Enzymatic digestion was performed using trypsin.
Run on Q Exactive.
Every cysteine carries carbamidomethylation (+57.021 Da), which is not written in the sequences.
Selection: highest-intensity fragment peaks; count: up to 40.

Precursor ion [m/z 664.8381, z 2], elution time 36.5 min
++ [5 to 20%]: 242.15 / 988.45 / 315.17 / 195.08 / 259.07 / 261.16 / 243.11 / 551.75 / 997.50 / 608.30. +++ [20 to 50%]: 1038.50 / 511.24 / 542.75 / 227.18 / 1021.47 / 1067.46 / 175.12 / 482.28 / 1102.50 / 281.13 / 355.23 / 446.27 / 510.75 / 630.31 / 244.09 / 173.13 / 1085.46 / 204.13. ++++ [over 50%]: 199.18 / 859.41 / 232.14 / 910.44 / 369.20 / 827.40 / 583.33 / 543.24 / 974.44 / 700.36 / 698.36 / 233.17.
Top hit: LLQM(+15.99)EDTLHGR [confident, 99%]
Modified residues: oxidation on M4; Chemical formula: C55H93N17O19S; Share of listed intensity explained: 61%; Bond coverage: 10 of 10; Neutral mass: 1327.662 Da; Stretches of unproven order: none
Ions assigned: 175.12 is y1 | 199.18 is a2 | 227.18 is b2 | 232.14 is y2 | 242.15 is internal LQ | 355.23 is b3 | 369.20 is y3 | 482.28 is y4 | 542.75 is y9-H2O++ | 543.24 is y9-NH3++ | 551.75 is y9++ | 583.33 is y5 | 608.30 is y10++ | 698.36 is y6 | 827.40 is y7 | 910.44 is y8-CH4SO | 974.44 is y8 | 1038.50 is y9-CH4SO | 1085.46 is y9-NH3 | 1102.50 is y9